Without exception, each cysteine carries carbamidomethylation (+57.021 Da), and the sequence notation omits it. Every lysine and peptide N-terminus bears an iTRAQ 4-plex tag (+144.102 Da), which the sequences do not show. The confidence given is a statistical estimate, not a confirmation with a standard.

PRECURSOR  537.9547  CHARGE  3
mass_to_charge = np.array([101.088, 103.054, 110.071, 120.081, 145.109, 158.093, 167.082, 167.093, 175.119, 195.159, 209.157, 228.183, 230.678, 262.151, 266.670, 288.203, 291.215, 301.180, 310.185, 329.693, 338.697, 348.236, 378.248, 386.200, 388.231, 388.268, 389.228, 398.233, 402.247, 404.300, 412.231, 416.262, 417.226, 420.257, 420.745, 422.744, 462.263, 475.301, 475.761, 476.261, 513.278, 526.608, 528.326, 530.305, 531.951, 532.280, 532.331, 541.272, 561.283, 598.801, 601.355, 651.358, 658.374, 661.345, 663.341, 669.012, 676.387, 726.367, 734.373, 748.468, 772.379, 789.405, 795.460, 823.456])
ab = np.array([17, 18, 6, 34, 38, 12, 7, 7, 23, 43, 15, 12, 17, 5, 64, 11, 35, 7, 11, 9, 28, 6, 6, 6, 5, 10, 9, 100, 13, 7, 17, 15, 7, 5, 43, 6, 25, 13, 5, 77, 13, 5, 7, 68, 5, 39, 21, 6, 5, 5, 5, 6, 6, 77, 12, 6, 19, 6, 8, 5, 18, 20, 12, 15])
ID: KDSGFQMNQLR (99%)
Modified residues: only the fixed ones
Chemical formula: C63[13C]6H114N20[15N]2O20S
Mass error: -1.2 ppm
Cleavages seen: 10 of 10
Taxon: Homo sapiens
Order taken from the database: none
Annotation:
* 175.119 = y1
* 288.203 = y2
* 416.262 = y3
* 530.305 = y4
* 661.345 = y5
* 789.405 = y6
* 209.157 = b1 2+
* 532.331 = b2
* 266.670 = b2 2+
* 310.185 = b3 2+
* 676.387 = b4
* 338.697 = b4 2+
* 823.456 = b5
* 412.231 = b5 2+
* 476.261 = b6 2+
* 598.801 = b8 2+
* 158.093 = y1-NH3
* 513.278 = y4-NH3
* 772.379 = y6-NH3
* 601.355 = b3-H2O
* 301.180 = b3-H2O 2+
* 658.374 = b4-H2O
* 329.693 = b4-H2O 2+
* 795.460 = a5
* 531.951 = parent-H2O 3+
* 532.280 = parent-NH3 3+
* 120.081 = Imm-F
* 145.109 = intact tag

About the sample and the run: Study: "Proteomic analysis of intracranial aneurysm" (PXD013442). Sampled organism(s): Homo sapiens. Sample details: material: brain vessel tissue; groups in itraq mix: control and three intracranial aneurysm subgroups (pooled). The protein sample was treated with trypsin for digestion. The instrument was LTQ Orbitrap, and the fragmentation method was HCD.